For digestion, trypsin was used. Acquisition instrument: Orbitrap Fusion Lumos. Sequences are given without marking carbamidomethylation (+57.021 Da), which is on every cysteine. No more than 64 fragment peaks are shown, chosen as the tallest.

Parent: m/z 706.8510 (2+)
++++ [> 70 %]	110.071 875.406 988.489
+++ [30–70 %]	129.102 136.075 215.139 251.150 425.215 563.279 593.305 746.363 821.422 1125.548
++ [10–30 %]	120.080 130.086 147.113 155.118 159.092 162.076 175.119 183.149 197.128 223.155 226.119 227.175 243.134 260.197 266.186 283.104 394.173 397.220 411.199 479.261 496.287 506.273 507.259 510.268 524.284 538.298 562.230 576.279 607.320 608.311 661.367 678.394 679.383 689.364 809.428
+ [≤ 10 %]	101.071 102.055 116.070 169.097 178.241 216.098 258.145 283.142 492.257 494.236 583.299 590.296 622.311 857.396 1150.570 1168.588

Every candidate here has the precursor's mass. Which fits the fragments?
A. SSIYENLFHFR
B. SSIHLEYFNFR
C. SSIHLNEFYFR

Option B: SSIHLEYFNFR.

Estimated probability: 99%
Matched peaks: 102.055 immonium E | 110.071 immonium H | 120.080 immonium F | 136.075 immonium Y | 175.119 y1 | 215.139 internal-LE-CO | 223.155 internal-IH-CO | 243.134 internal-LE | 251.150 internal-IH | 397.220 a4 | 425.215 b4 | 538.298 b5 | 563.279 y8++ | 583.299 y4 | 746.363 y5 | 857.396 y6-H2O | 875.406 y6 | 988.489 y7 | 1125.548 y8